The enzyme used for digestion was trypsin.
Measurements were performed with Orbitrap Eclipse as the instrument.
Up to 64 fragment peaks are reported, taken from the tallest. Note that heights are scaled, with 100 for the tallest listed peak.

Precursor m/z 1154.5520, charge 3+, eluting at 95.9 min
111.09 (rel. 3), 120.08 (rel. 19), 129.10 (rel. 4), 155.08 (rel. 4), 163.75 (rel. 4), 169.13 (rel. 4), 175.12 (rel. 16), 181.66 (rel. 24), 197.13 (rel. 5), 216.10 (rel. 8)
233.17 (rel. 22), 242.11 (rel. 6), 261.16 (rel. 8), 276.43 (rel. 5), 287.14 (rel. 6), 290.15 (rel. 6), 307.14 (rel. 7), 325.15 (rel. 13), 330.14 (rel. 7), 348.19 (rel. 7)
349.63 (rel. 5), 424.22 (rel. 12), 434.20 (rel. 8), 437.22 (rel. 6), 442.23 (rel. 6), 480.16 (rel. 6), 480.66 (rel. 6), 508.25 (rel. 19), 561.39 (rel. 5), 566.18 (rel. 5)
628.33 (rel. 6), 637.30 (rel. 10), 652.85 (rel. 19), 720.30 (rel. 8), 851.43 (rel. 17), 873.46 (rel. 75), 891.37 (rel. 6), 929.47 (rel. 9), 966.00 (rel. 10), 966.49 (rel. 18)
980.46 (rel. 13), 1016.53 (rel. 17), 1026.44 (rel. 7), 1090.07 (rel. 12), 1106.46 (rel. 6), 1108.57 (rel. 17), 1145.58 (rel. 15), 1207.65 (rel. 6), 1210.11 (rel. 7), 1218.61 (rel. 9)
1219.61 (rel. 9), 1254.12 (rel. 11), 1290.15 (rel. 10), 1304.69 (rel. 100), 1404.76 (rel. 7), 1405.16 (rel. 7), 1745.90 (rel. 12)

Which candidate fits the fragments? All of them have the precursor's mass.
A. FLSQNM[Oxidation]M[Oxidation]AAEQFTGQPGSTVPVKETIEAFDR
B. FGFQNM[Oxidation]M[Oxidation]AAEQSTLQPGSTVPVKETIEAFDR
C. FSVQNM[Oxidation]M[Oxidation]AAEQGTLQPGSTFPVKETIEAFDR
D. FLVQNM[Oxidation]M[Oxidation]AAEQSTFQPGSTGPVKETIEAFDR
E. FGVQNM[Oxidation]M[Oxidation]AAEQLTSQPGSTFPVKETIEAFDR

Candidate A: FLSQNM[Oxidation]M[Oxidation]AAEQFTGQPGSTVPVKETIEAFDR. The number of matched b and y ions is 21 for A, 13 for B, 11 for C, 12 for D and 11 for E.

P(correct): 0.99
Annotated peaks: 120.08 is immonium F, 155.08 is PG internal, 175.12 is y1, 216.10 is SQ internal, 233.17 is a2, 261.16 is b2, 287.14 is TGQ internal, 290.15 is y2, 330.14 is SQN internal, 348.19 is b3, 434.20 is QFTG internal, 437.22 is y3, 442.23 is PGSTV internal, 508.25 is y4, 637.30 is y5, 652.85 is y11(2+), 720.30 is b6-17, 851.43 is y7, 873.46 is y16(2+), 966.00 is y18(2+), 966.49 is y18(2+) isotope, 980.46 is y8, 1016.53 is y19(2+), 1026.44 is b9, 1090.07 is y20(2+), 1108.57 is y9, 1145.58 is y21-17(2+), 1207.65 is y10, 1210.11 is y22-17(2+), 1218.61 is y22(2+), 1254.12 is y23(2+), 1304.69 is y11, 1745.90 is y16